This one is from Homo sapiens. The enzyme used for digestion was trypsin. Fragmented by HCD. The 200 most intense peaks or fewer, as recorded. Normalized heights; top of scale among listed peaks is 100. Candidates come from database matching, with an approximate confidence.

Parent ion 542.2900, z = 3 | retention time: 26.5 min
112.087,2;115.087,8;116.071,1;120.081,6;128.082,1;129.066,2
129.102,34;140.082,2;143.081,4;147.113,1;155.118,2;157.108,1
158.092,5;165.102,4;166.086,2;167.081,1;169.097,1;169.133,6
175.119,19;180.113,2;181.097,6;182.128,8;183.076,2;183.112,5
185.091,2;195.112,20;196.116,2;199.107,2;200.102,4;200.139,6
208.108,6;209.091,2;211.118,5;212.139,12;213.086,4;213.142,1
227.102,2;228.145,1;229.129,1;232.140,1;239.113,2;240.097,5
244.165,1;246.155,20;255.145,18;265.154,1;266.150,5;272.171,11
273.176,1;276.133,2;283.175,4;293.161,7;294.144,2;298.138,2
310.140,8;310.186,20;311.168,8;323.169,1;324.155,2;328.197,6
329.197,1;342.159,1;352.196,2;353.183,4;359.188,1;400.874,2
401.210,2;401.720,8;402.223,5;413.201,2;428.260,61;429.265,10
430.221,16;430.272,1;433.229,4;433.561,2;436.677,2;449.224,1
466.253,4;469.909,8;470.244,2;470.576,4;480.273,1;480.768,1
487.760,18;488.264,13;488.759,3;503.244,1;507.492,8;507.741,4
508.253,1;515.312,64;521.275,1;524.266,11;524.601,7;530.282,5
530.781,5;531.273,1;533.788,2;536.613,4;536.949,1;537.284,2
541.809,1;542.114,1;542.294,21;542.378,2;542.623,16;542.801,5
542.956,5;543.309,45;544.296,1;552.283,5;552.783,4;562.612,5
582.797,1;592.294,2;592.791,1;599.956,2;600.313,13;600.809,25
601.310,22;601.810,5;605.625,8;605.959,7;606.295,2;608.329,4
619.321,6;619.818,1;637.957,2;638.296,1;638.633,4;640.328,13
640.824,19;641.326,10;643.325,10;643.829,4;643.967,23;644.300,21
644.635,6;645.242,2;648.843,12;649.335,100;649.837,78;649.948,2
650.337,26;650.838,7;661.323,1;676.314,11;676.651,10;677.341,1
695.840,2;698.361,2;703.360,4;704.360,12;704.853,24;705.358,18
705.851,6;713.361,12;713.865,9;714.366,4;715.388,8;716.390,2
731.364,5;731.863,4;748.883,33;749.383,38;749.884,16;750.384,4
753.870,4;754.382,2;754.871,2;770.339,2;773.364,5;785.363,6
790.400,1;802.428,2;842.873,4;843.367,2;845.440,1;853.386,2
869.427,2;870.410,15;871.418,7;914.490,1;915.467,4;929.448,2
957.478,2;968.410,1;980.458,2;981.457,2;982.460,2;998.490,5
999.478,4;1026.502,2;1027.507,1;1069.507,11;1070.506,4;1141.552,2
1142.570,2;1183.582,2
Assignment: KAQPPQ[Deamidated]AFRGDGVPR
Estimated probability: 99%
Chemical formula: C71H113N23O21
Calculated monoisotopic mass: 1623.8481 Da
Matched intensity: 50%
Backbone bonds with an ion: 10 of 14
Organism: Homo sapiens
Residues whose order the peaks leave open: A7-R9, G10-D11, G12-V13
Assignments: 112.087 immonium R-17, 120.081 immonium F, 157.108 y1-18, 158.092 y1-17, 175.119 y1, 182.128 b2-18, 183.112 b2-17, 195.112 int(PP), 196.116 int(PP) 13C, 199.107 int(PQ[Deamidated]-28), 200.102 int(AQ), 200.139 b2, 227.102 int(PQ[Deamidated]), 255.145 y2-17, 272.171 y2, 273.176 y2 13C, 298.138 int(PQ[Deamidated]A), 310.186 b3-18, 311.168 b3-17, 323.169 int(QPP), 324.155 int(PPQ[Deamidated]), 328.197 b3, 329.197 b3 13C, 353.183 b7-17^2+, 428.260 y4, 429.265 y4 13C, 430.272 y4 13C2, 433.229 y12^3+, 433.561 y12^3+ 13C, 487.760 y9^2+, 488.264 y9^2+ 13C, 536.613 prec-17^3+, 536.949 prec-17^3+ 13C, 537.284 prec-17^3+ 13C2, 552.283 y10^2+, 552.783 y10^2+ 13C, 592.294 y11-17^2+, 592.791 y11-17^2+ 13C, 600.313 y6, 600.809 y11^2+, 601.310 int(PQ[Deamidated]AFR), 640.328 y12-18^2+, 640.824 y12-17^2+, 641.326 y12-17^2+ 13C, 649.335 y12^2+, 649.837 y12^2+ 13C, 650.337 y12^2+ 13C2, 650.838 y12^2+ 13C3, 698.361 int(PPQ[Deamidated]AFR), 704.853 y13-17^2+, 705.358 y13-17^2+ 13C, 713.361 y13^2+, 713.865 y13^2+ 13C, 714.366 y13^2+ 13C2, 748.883 y14^2+, 749.383 y14^2+ 13C, 749.884 y14^2+ 13C2, 750.384 y14^2+ 13C3, 1183.582 y11-17